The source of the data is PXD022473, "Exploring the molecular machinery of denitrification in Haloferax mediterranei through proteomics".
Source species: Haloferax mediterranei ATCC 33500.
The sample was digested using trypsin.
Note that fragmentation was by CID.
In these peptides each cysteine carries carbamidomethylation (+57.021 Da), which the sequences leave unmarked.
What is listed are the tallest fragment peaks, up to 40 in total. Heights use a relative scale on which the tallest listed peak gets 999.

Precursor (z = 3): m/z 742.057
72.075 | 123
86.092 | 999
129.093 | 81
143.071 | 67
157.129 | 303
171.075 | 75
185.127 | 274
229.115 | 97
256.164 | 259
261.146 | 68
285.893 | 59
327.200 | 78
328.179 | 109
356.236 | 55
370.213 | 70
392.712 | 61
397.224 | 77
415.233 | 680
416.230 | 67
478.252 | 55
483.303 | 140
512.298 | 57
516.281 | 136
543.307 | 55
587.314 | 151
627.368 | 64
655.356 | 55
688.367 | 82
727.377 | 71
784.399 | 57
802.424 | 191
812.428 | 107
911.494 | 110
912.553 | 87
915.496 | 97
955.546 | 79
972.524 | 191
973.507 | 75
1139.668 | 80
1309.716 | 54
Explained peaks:
* 185.127 = b(2)
* 256.164 = b(3)
* 327.200 = b(4)
* 397.224 = y(4)-H2O
* 415.233 = y(4)
* 478.252 = y(10)-NH3++
* 483.303 = b(6)
* 516.281 = y(5)
* 543.307 = y(11)++
* 587.314 = y(6)
* 688.367 = y(7)
* 784.399 = y(8)-H2O
* 802.424 = y(8)
* 812.428 = b(9)
* 911.494 = b(10)
* 915.496 = y(9)
* 972.524 = y(10)
* 1309.716 = b(14)
Sequences that fit:
1. ALAAGVEEAVLDIGLNTATPGNK - strong
Share of listed intensity explained: 50%; Backbone bonds with an ion: 14 of 22; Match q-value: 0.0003; Organism: Haloferax mediterranei